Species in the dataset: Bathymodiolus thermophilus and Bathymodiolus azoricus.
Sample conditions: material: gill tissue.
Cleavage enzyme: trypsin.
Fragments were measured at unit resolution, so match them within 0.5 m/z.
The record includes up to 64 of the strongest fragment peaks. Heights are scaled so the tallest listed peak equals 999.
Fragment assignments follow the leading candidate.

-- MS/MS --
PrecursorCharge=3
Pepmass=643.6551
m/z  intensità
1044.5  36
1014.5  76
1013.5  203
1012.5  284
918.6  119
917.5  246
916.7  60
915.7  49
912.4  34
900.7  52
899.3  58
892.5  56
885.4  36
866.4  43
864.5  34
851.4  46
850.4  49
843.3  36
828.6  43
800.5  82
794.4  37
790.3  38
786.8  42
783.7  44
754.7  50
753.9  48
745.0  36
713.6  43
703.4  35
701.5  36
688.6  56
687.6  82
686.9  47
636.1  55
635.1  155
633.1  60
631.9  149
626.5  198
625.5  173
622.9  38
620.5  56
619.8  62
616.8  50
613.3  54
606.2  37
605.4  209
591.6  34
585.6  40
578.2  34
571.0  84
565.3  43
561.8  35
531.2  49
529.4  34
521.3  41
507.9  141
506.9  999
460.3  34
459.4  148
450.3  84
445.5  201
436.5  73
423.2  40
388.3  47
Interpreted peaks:
  423.2 y3
  701.5 y5
  800.5 y6
  1012.5 y8
  506.9 y8++
  703.4 b6
  917.5 b8
  459.4 b8++
  450.3 b8-H2O++
  687.6 b12-H2O++
  918.6 b8 isotope
  1013.5 y8 isotope
Top candidate: DDKTKDTIPDVYDYLK
Certainty: 0.99
Chemical formula: C86H133N19O31; Precursor error: +1.0 ppm; Share of listed intensity explained: 41%; Cleavages seen: 5 of 15; Observed mass: 1927.943 Da; Stretches of unproven order: D1-D6, T7-I8, P9-D10, Y12-D13, Y14-K16